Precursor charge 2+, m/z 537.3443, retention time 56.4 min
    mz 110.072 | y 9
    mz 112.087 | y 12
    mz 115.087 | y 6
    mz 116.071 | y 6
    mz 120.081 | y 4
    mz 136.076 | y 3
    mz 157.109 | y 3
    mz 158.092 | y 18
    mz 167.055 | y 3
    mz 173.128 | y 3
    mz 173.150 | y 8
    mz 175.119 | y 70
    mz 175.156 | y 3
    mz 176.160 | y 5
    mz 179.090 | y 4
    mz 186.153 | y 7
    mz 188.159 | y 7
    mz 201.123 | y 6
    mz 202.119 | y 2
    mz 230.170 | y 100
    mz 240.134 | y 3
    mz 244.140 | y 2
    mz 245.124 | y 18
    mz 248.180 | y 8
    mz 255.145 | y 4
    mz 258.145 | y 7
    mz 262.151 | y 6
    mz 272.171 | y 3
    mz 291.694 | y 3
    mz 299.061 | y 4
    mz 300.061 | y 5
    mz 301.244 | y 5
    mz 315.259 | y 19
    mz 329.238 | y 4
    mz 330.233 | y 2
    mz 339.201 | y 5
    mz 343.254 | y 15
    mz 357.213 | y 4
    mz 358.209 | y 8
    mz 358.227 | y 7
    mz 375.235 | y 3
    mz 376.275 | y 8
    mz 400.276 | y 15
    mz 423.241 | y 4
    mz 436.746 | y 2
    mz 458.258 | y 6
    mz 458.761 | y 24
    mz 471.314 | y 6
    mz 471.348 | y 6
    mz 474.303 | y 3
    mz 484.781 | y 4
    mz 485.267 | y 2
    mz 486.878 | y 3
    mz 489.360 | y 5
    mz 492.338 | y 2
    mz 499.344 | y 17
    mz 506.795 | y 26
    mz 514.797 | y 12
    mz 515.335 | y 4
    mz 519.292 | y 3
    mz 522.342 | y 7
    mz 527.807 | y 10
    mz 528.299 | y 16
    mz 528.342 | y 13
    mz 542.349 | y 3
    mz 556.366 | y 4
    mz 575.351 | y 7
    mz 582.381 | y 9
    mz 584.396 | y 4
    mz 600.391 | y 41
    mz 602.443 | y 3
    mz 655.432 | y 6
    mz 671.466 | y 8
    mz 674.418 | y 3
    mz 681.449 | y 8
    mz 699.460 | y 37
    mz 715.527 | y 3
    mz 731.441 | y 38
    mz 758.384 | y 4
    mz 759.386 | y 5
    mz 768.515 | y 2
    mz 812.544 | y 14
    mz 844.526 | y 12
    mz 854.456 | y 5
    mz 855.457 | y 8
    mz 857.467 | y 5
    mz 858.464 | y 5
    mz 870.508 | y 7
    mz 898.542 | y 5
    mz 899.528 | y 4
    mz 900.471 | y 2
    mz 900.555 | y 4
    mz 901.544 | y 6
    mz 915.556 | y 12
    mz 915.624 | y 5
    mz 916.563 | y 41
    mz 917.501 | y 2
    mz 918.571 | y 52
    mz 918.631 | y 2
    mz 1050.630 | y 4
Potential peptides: {"(+229.16)-IGVTVLSR": "80%", "(+229.16)-LGVTVLSR": "20%"}
Leucine and isoleucine cannot be told apart here.
What each peak is for the leading candidate: imm(R-NH3) at 112.087 | y1-H2O at 157.109 | y1-NH3 at 158.092 | y1 at 175.119 | intact tag at 230.170 | internal GVT-H2O at 240.134 | y2-H2O at 244.140 | y2-NH3 at 245.124 | internal GVT at 258.145 | y2 at 262.151 | a1 at 315.259 | b1 at 343.254 | internal GVTV at 357.213 | y3-NH3 at 358.209 | y3 at 375.235 | b2 at 400.276 | a3 at 471.348 | y4 at 474.303 | b3 at 499.344 | precursor-H2O++ at 528.342 | y5 at 575.351 | b4-H2O at 582.381 | b4 at 600.391 | a5 at 671.466 | y6 at 674.418 | b5-H2O at 681.449 | b5 at 699.460 | y7 at 731.441 | b6 at 812.544

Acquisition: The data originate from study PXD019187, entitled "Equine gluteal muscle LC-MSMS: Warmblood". Sample source (organism): Equus caballus. Sample details: strain: Warmblood; material: gluteus medius muscle; mixed groups: myofibrillar myopathy and control horses in one TMT10 set; extract: RIPA buffer protein extract, tryptic peptides. enzyme=trypsin. Mass spectrometer used: Q Exactive HF.